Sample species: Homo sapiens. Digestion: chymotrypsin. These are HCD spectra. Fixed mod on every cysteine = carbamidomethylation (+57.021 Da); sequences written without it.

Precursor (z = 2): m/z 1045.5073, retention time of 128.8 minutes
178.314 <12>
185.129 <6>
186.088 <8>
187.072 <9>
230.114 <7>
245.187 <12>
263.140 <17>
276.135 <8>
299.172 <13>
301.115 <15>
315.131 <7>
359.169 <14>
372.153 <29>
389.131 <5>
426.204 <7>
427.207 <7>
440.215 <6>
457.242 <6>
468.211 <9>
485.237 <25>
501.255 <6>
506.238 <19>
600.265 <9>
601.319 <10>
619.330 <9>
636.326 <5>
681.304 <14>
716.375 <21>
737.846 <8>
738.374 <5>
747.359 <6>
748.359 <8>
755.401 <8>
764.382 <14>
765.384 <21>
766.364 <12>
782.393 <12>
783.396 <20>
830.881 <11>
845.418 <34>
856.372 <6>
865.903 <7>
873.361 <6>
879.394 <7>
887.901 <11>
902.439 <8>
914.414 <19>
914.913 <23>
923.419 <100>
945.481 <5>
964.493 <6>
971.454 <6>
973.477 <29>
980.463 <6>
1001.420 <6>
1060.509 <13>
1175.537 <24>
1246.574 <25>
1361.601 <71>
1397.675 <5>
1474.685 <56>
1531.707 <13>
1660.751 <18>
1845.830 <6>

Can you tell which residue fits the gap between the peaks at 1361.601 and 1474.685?
The spacing of 113.084 matches leucine or isoleucine (L/I), whose residue mass is 113.084.

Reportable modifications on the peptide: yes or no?
No, there is none to report.

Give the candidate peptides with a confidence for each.
DSRFPLEGASDADIGENALL
Estimated confidence: 0.99
Could also be: none found

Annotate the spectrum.
  245.187 y_2
  359.169 b_3
  506.238 b_4
  716.375 b_6
  845.418 b_7
  902.439 b_8
  973.477 b_9
  1060.509 b_10
  1175.537 b_11
  1246.574 b_12
  1361.601 b_13
  681.304 b_13 2+
  1474.685 b_14
  737.846 b_14 2+
  1531.707 b_15
  766.364 b_15 2+
  1660.751 b_16
  830.881 b_16 2+
  887.901 b_17 2+
  1845.830 b_18
  923.419 b_18 2+
  879.394 b_17-NH3 2+
  914.414 b_18-H2O 2+
  914.913 b_18-NH3 2+
  971.454 b_19-NH3 2+
  945.481 a_9
  185.129 int. AL
  186.088 int. NA
  187.072 int. EG
  299.172 int. NAL
  301.115 int. GEN
  315.131 int. ENA
  372.153 int. GENA
  389.131 int. SDAD

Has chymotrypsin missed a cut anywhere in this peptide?
The missed-cleavage count is 2, with no cut after L6 and L19.

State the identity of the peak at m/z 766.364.
The ion at m/z 766.364 is b_15 2+, corresponding to the first 15 residues (DSRFPLEGASDADIG), charge 2+.

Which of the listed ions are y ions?
y2.